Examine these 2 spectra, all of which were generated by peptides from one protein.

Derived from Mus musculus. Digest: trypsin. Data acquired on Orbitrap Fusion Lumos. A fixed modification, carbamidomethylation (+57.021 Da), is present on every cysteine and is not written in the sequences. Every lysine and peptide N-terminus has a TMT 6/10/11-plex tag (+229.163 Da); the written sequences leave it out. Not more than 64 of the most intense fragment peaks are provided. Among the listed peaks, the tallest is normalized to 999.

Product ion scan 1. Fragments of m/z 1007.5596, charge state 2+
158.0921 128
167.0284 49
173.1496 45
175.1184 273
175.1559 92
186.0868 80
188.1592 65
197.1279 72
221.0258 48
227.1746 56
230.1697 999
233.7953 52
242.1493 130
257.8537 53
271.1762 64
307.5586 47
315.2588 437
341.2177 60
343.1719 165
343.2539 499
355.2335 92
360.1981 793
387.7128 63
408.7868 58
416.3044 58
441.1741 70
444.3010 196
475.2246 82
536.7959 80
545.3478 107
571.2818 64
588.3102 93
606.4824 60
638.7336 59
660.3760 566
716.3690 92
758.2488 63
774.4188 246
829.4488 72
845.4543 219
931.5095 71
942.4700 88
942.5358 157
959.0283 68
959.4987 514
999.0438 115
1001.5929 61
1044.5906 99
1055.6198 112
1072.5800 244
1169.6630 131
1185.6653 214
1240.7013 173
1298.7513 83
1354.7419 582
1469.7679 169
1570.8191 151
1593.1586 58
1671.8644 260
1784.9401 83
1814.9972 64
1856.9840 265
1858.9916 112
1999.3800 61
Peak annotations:
230.1697,intact tag
360.1981,y3
1354.7419,y12
660.3760,b4
959.4987,b7
343.2539,b1
315.2588,a1
175.1184,y1
1671.8644,y15
774.4188,b5
1072.5800,b8
845.4543,b6
1185.6653,b9
444.3010,b2
1240.7013,y11
1469.7679,y13
343.1719,y3-NH3
942.5358,y8
1570.8191,y14
1169.6630,y10
242.1493,internal LQ
158.0921,y1-NH3
999.0438,precursor-NH3 2+
1055.6198,y9
545.3478,b3
1044.5906,a8
588.3102,y5
716.3690,y6
355.2335,internal LLQ
942.4700,b7-NH3
1298.7513,b10
475.2246,y4
186.0868,internal NA
829.4488,y7
931.5095,a7
571.2818,y5-NH3
341.2177,internal NIL
416.3044,a2
227.1746,internal IL
Best match: LTTDNANILLQIDNAR
How sure: 99%

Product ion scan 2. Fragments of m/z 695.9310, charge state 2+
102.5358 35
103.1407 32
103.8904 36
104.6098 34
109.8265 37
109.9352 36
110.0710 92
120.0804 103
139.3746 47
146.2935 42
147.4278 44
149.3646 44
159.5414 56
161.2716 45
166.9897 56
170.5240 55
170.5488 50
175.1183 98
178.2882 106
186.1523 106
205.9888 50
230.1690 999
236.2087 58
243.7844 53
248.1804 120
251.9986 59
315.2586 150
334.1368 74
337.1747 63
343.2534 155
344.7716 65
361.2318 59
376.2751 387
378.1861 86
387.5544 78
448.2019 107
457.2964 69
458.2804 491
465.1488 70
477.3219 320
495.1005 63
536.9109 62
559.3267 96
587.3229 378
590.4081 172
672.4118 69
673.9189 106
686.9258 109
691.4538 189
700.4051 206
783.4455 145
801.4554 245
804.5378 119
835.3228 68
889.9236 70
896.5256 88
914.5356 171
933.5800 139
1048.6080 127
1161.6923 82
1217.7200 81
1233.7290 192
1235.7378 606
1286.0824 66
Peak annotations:
230.1690,intact tag
458.2804,b2
376.2751,y1
587.3229,b3
477.3219,y2
801.4554,b5
700.4051,b4
691.4538,y4
590.4081,y3
914.5356,b6
343.2534,b1
315.2586,a1
783.4455,b5-H2O
933.5800,y6
1048.6080,y7
804.5378,y5
686.9258,precursor-H2O 2+
559.3267,a3
896.5256,b6-H2O
672.4118,a4
Best match: LDELTLTK
How sure: 99%

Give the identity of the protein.
Keratin, type I cytoskeletal 10 (KRT10, P13645, Homo sapiens).

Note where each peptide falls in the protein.
LTTDNANILLQIDNAR (213-228), LDELTLTK (259-266).

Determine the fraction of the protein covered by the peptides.
4% (24 of 584 residues).